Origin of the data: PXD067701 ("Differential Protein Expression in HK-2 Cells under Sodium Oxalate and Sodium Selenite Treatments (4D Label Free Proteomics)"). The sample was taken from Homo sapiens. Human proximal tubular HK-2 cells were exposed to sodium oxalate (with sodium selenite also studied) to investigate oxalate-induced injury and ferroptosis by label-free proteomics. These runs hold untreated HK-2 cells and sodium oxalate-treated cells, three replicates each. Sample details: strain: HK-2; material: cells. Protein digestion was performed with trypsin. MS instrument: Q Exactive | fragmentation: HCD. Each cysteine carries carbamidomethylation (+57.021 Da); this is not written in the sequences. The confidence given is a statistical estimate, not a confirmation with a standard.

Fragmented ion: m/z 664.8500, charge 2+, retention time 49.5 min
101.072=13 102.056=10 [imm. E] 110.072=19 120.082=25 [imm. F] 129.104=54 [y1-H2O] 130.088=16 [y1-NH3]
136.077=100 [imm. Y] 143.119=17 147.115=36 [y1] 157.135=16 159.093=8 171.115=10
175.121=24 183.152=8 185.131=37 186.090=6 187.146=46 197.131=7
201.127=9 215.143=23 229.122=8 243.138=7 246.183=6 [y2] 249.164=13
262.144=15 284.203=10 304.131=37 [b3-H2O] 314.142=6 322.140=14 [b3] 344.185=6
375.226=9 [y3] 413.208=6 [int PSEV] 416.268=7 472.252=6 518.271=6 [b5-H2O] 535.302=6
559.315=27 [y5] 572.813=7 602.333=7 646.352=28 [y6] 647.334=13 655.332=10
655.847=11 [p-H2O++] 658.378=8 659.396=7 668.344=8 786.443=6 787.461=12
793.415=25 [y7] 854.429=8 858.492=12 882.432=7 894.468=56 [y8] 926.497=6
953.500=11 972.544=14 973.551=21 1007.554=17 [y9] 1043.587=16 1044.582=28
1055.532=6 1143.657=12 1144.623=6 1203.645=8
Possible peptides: {"ASYLTFSPSEVK": "99%"}
Formula: C61H93N13O20
Error: +14.6 ppm
Neutral mass: 1327.685 Da